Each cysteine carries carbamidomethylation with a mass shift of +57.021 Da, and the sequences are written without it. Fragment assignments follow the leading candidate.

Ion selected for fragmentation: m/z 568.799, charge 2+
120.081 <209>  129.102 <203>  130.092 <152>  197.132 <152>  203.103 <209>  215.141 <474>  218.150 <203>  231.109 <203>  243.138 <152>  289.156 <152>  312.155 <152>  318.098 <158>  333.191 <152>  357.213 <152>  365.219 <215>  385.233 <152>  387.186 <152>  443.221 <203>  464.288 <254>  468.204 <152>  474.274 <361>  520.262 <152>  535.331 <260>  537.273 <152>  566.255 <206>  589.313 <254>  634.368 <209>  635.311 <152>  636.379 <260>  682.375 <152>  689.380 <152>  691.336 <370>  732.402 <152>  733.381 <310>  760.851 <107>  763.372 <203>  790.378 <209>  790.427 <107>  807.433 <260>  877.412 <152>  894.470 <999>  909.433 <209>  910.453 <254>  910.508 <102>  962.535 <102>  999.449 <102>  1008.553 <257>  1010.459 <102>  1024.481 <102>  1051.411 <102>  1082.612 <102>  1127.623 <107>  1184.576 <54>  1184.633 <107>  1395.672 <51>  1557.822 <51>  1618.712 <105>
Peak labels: y2 at 218.150, y3 at 365.219, y4 at 464.288, y5 at 535.331, y6 at 636.379, y8 at 807.433, y9 at 894.470, b2 at 243.138, b4 at 387.186, y1-18 at 129.102, y7-18 at 732.402, y7-17 at 733.381, b3-18 at 312.155, a2 at 215.141, immonium F at 120.081
Top hit: ELSGNTAVFAK
Conf.: very strong, 99%
Calculated mass: 1135.5873 Da | Backbone bonds with an ion: 8 of 10 | Precursor neutral mass: 1135.583 Da | Stretches of unproven order: E1-L2, A10-K11

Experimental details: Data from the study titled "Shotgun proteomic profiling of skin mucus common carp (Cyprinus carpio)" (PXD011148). Organism: Cyprinus carpio. Conditions of this sample: material: skin mucus; treatment: Ichthyophthirius multifiliis exposure by cohabitation; time: 1 day post-exposure; group: exposed 1 day. The protein sample was treated with trypsin for digestion. What were the spectra measured on? TripleTOF 5600.